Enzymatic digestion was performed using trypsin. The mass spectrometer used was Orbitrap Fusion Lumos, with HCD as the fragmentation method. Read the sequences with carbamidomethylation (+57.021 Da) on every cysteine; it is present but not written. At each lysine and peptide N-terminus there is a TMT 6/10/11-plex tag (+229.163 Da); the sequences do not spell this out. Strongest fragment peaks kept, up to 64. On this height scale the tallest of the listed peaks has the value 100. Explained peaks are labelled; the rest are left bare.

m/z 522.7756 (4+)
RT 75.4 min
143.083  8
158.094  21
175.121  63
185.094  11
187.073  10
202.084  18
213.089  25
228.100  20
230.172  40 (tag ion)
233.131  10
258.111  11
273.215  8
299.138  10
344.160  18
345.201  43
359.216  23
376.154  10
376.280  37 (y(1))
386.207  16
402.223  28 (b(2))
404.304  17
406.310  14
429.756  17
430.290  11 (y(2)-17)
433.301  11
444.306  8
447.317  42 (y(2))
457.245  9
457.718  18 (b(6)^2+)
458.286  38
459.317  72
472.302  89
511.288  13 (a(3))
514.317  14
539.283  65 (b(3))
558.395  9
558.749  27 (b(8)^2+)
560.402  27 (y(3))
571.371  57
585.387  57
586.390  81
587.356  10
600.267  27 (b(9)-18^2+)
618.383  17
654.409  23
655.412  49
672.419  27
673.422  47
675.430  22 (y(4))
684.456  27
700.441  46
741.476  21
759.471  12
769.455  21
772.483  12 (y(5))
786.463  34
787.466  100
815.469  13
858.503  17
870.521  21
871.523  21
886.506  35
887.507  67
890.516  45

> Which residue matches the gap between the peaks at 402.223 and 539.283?
Measured gap 137.060 versus residue mass 137.059: a match to histidine (H).

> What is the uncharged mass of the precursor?
The m/z less the proton mass (1.00728), all multiplied by 4, is 2087.073 Da.

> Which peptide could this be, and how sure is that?
GDHPYDSDTVPDLAK
Assignment confidence: 0.99

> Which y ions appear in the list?
y1, y2, y3, y4 and y5.

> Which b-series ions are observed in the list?
b2, b3, b6 and b8.